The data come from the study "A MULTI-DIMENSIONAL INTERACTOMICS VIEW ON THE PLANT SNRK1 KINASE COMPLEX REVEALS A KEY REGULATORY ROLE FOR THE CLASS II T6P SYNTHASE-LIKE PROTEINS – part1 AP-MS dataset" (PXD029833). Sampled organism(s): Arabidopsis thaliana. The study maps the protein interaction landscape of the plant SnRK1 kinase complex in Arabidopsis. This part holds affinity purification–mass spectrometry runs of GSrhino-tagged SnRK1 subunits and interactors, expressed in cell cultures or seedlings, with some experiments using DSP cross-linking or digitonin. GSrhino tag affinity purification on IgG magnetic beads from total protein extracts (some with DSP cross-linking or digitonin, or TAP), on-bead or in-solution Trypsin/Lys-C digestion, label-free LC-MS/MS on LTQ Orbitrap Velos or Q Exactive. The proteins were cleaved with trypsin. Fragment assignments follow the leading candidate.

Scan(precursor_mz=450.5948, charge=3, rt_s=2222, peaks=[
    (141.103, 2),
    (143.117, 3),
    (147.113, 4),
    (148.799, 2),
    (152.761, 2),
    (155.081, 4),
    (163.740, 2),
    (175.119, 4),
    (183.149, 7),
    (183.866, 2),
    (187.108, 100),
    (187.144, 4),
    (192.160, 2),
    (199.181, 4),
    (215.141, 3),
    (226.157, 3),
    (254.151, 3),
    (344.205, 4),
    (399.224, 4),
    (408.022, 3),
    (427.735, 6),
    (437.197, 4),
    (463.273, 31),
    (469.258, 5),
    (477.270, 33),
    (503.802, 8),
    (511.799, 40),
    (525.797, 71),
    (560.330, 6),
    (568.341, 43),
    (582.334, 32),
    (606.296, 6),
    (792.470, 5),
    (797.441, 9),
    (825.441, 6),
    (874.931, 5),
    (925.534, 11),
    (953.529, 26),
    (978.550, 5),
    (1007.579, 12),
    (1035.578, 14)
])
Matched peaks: y2 (187.11); b7 (797.44); b7++ (399.22); b8++ (427.74); b9 (953.53); b9++ (477.27); b10++ (525.80); b11++ (582.33); a3 (344.21); a9 (925.53); internal-PG (155.08); internal-PGV (254.15)
First choice: KGWTARPGVPIPA
P(correct): 0.70
Close rivals: other 0.30